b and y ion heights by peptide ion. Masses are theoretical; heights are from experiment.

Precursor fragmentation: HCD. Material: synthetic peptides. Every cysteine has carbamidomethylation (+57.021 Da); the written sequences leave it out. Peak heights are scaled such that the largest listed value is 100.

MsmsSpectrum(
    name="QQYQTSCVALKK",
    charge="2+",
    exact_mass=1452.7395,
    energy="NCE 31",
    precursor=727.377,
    m_z=np.array([147.1128,257.1244,275.2078,388.2918,420.1878,459.3289,599.3184,654.3243,663.3477,805.4600,906.5077,1034.5663,1197.6296]),
    intensity=np.array([21.0,29.0,40.0,17.0,22.0,24.0,10.0,10.0,10.0,56.0,100.0,48.0,82.0]),
    assignment=["y1+","b2+","y2+","y3+","b3+","y4+","y10++","b11++","y11++","y7+","y8+","y9+","y10+"]
)

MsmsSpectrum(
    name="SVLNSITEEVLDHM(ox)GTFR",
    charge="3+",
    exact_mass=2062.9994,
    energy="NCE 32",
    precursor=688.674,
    m_z=np.array([175.1190,187.1077,300.1918,322.1874,382.6790,414.2347,480.2565,496.7346,501.2667,546.2687,610.7900,627.2919,675.3113,725.8352,764.3508,782.3772,825.8932,879.3777,882.9147,939.4567,992.4619,1091.5303,1220.5729,1349.6155,1450.6631]),
    intensity=np.array([15.0,100.0,15.0,2.0,7.0,2.0,21.0,4.0,4.0,4.0,15.0,13.0,14.0,78.0,37.0,31.0,50.0,36.0,59.0,52.0,53.0,23.0,15.0,12.0,20.0]),
    assignment=["y1+","b2+","b3+","y2+","y6++","b4+","y4+","y8++","b5+","y9++","y10++","y5+","y11++","y12++","y6+","y13++","y14++","y7+","y15++","y16++","y8+","y9+","y10+","y11+","y12+"]
)

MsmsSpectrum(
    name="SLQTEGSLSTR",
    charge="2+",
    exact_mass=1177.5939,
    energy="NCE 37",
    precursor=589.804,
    m_z=np.array([175.1190,201.1234,276.1666,329.1819,363.1987,430.2296,476.2827,563.3148,620.3362,749.3788,850.4265,978.4850]),
    intensity=np.array([26.0,25.0,8.0,7.0,30.0,3.0,14.0,14.0,78.0,51.0,100.0,34.0]),
    assignment=["y1+","b2+","y2+","b3+","y3+","b4+","y4+","y5+","y6+","y7+","y8+","y9+"]
)

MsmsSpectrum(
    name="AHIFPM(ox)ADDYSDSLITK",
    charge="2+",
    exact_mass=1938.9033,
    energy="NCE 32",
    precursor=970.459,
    m_z=np.array([147.1128,209.1033,248.1605,322.1874,361.2445,469.2558,474.3286,561.3607,566.3085,676.3876,690.2823,713.3439,733.7983,736.3347,763.4196,784.3810,809.8689,926.4829,934.9404,1014.4349,1041.5099,1156.5369,1177.4983,1227.5740,1374.6094,1379.5573,1466.5892,1471.6621,1579.6733,1618.7305,1731.8146]),
    intensity=np.array([5.0,100.0,17.0,94.0,6.0,17.0,3.0,10.0,1.0,2.0,1.0,2.0,3.0,8.0,5.0,1.0,2.0,7.0,1.0,4.0,6.0,2.0,2.0,7.0,2.0,2.0,2.0,20.0,2.0,7.0,2.0]),
    assignment=["y1+","b2+","y2+","b3+","y3+","b4+","y4+","y5+","b5+","y6+","b12++","b6+","b13++","y13++","y7+","b7+","y14++","y8+","y16++","b9+","y9+","y10+","b10+","y11+","y12+","b12+","b13+","y13+","b14+","y14+","y15+"]
)

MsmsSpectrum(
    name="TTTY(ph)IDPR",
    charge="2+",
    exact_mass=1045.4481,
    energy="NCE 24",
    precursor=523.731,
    m_z=np.array([203.1026,272.1717,387.1987,422.6837,473.2075,500.2827,547.1800,660.2640,743.3124,775.2910,844.3600]),
    intensity=np.array([8.0,100.0,2.0,8.0,3.0,3.0,4.0,2.0,5.0,23.0,20.0]),
    assignment=["b2+","y2+","y3+","y6++","y7++","y4+","b4+","b5+","y5+","b6+","y6+"]
)

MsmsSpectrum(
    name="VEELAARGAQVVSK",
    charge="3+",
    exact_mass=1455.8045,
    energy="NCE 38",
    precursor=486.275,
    m_z=np.array([147.1128,229.1183,234.1448,333.2133,358.1609,385.2138,432.2816,458.2722,493.7907,513.2723,550.3328,614.8541,679.3754,688.3988,769.4203,844.4999,915.5370,986.5742,1025.5375,1099.6582,1124.6058]),
    intensity=np.array([38.0,50.0,100.0,22.0,7.0,2.0,5.0,6.0,15.0,2.0,13.0,21.0,15.0,3.0,6.0,1.0,3.0,5.0,17.0,3.0,7.0]),
    assignment=["y1+","b2+","y2+","y3+","b3+","b7++","y4+","y9++","y10++","b10++","y11++","y12++","y13++","y7+","b7+","y8+","y9+","y10+","b10+","y11+","b11+"]
)